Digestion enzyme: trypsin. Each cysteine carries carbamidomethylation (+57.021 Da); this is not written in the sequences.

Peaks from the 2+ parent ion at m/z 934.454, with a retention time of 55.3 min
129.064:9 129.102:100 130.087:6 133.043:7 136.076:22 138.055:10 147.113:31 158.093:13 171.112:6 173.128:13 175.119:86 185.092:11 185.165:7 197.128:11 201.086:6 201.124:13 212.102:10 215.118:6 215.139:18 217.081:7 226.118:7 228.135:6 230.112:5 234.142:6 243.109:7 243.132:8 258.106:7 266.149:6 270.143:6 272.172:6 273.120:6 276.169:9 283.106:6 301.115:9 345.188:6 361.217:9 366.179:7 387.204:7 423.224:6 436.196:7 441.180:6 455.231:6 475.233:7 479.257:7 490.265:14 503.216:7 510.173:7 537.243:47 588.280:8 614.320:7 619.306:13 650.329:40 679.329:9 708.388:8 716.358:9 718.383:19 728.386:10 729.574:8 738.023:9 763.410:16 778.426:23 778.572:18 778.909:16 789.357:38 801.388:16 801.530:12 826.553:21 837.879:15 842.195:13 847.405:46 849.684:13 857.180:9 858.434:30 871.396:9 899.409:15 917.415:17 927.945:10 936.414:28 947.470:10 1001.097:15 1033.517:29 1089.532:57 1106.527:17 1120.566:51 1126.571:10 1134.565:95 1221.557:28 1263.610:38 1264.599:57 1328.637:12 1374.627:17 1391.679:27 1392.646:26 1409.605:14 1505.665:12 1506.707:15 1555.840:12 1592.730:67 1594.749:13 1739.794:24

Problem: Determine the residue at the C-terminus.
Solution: R (arginine).

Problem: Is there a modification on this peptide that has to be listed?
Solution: No modifications to list.

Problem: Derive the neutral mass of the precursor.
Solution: 1866.893 Da, where the mass equals 2 times (m/z − 1.00728).

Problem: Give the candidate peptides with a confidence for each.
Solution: KFSNQETSVEVEESVR
Confidence in the match: confident, 99%

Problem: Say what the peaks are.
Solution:
- y10, 1134.565
- y1, 175.119
- y14, 1592.730
- y7, 847.405
- y11, 1263.610
- b14-NH3²⁺, 789.357
- y9, 1033.517
- y12, 1391.679
- y15, 1739.794
- y6, 718.383
- y12-NH3, 1374.627
- y4, 490.265
- b14, 1594.749
- y5, 619.306
- y1-NH3, 158.093
- y3, 361.217
- b2, 276.169
- b5-NH3, 588.280
- b3-H2O, 345.188

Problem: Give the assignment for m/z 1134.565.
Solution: It is y10 at m/z 1134.565: the last 10 residues (TSVEVEESVR), charge 1+.

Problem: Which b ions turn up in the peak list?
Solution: b2 and b14.